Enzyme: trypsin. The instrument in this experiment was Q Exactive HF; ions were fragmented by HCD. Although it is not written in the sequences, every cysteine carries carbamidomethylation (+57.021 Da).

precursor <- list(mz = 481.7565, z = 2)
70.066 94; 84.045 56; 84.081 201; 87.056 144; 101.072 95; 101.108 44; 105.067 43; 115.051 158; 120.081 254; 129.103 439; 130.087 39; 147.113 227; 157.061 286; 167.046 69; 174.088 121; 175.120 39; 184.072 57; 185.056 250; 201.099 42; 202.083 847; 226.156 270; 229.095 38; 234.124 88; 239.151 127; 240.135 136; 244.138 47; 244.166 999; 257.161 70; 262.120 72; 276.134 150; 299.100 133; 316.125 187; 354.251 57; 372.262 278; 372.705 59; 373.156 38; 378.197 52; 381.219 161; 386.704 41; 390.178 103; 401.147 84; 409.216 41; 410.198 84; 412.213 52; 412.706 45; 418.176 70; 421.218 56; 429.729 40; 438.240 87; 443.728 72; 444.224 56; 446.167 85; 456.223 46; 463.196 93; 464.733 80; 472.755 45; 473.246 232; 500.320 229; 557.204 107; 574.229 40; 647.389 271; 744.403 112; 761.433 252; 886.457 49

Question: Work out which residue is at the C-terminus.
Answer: It is lysine (K).

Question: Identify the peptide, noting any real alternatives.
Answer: SNNFQKPK (secure)

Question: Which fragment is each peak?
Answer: 70.066: imm(P); 84.045: imm(Q-17); 84.081: imm(K-17); 87.056: imm(N); 101.072: imm(Q); 101.108: imm(K); 120.081: imm(F); 129.103: y1-18; 130.087: y1-17; 147.113: y1; 174.088: a2; 184.072: b2-18; 185.056: b2-17; 201.099: internal NN-28; 202.083: b2; 226.156: y2-18; 229.095: internal NN; 234.124: internal NF-28; 244.166: y2; 257.161: internal QK; 262.120: internal NF; 276.134: internal FQ; 299.100: b3-17; 316.125: b3; 354.251: y3-18; 372.262: y3; 372.705: y6-17(2+); 381.219: y6(2+); 390.178: internal NFQ; 429.729: y7-17(2+); 438.240: y7(2+); 446.167: b4-17; 463.196: b4; 472.755: precursor-18(2+); 473.246: precursor-17(2+); 500.320: y4; 574.229: b5-17; 647.389: y5; 744.403: y6-17; 761.433: y6

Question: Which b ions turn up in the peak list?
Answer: b2, b3 and b4.